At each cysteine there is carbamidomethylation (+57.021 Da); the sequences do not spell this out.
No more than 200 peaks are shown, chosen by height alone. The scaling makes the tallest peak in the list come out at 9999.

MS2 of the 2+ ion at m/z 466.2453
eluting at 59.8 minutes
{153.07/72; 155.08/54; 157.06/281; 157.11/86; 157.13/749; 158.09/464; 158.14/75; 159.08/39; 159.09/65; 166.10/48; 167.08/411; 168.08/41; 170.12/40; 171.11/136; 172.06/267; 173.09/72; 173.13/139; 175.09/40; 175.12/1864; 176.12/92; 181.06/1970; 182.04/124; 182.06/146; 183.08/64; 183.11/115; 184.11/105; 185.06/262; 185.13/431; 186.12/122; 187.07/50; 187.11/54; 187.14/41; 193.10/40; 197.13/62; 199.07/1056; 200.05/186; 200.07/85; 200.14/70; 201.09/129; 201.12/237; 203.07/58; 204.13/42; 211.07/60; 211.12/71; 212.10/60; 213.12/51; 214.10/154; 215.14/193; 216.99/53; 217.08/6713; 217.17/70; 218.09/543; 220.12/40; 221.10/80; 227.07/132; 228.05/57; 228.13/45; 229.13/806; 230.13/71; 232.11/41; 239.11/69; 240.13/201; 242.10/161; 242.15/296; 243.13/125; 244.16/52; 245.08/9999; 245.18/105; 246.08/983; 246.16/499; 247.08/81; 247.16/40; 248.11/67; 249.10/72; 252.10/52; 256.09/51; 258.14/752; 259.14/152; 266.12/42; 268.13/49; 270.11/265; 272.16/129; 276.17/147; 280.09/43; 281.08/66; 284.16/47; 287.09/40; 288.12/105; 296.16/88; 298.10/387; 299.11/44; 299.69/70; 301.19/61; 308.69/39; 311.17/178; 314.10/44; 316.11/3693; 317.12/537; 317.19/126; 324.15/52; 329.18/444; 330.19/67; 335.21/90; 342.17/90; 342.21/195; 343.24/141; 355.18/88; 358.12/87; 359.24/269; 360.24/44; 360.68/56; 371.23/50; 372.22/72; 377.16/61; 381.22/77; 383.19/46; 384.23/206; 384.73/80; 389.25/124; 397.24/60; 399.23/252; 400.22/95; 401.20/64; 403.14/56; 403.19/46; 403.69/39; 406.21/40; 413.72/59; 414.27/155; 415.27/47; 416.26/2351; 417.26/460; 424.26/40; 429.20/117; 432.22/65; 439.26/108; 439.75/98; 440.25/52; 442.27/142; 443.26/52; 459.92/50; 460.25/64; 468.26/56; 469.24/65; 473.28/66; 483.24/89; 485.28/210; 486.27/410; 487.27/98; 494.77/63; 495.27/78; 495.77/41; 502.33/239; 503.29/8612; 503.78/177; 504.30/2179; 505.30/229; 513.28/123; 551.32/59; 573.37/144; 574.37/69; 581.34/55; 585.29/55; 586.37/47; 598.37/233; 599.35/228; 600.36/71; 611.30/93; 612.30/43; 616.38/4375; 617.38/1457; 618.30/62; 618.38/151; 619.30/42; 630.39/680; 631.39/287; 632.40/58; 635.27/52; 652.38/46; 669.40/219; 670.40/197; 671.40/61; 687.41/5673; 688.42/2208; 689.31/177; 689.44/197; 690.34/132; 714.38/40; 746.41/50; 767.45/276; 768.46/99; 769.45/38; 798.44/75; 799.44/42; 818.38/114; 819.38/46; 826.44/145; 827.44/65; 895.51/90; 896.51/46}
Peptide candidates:
* DEALSGLAR (prob. 0.99)
Chemical formula: C38H66N12O15
Calculated monoisotopic mass: 930.4771 Da
Error: -1.1 ppm
Matched intensity: 80%
Bond coverage: 7 of 8
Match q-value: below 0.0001
Protein match: Helicase, putative (SPO1417, Q5LTJ7)
Species: Ruegeria pomeroyi
Precursor neutral mass: 930.476 Da
Annotation: 157.11 y1-H2O, 157.13 int(AL-CO), 158.09 y1-NH3, 158.14 int(AL-CO) isotope, 171.11 int(GL), 173.09 int(EA-CO), 173.13 int(LS-CO), 175.12 y1, 176.12 y1 isotope, 183.08 int(EA-H2O), 183.11 int(LS-H2O), 185.13 int(AL), 201.09 int(EA), 201.12 int(LS), 217.08 a2, 218.09 a2 isotope, 227.07 b2-H2O, 229.13 y2-NH3, 230.13 y2-NH3 isotope, 240.13 int(LSG-H2O), 242.15 int(GLA), 245.08 b2, 246.08 b2 isotope, 246.16 y2, 247.08 b2 2nd isotope, 247.16 y2 isotope, 258.14 int(LSG), 272.16 int(ALS), 288.12 a3, 298.10 b3-H2O, 299.11 b3-H2O isotope, 299.69 y6-H2O 2+, 308.69 y6 2+, 316.11 b3, 317.12 b3 isotope, 329.18 int(ALSG), 330.19 int(ALSG) isotope, 335.21 y7-H2O 2+, 342.21 y3-NH3, 359.24 y3, 360.24 y3 isotope, 371.23 int(LSGL), 399.23 y4-NH3, 400.22 y8-NH3 2+, 401.20 a4, 416.26 y4, 417.26 y4 isotope, 429.20 b4, 485.28 y5-H2O, 486.27 y5-NH3, 487.27 y5-NH3 isotope, 503.29 y5, 504.30 y5 isotope, 505.30 y5 2nd isotope, 598.37 y6-H2O, 599.35 y6-NH3, 600.36 y6-NH3 isotope, 616.38 y6, 617.38 y6 isotope, 618.38 y6 2nd isotope, 669.40 y7-H2O, 687.41 y7, 688.42 y7 isotope, 798.44 y8-H2O, 799.44 y8-H2O isotope
Probably mixed in: QMLQQHGALLTR/3 at m/z 465.92, with 276.17 y2, 389.25 y3, 502.33 y4, 573.37 y5, 630.39 y6, 767.45 y7, 895.51 y8

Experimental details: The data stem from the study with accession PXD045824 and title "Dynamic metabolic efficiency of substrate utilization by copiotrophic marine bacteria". Species listed for the study: Alteromonas macleodii and Ruegeria pomeroyi DSS-3. Experimental condition: strain: DSS-3; material: cells; medium: acetate. The enzyme used for digestion was trypsin. Data were collected on Orbitrap Fusion.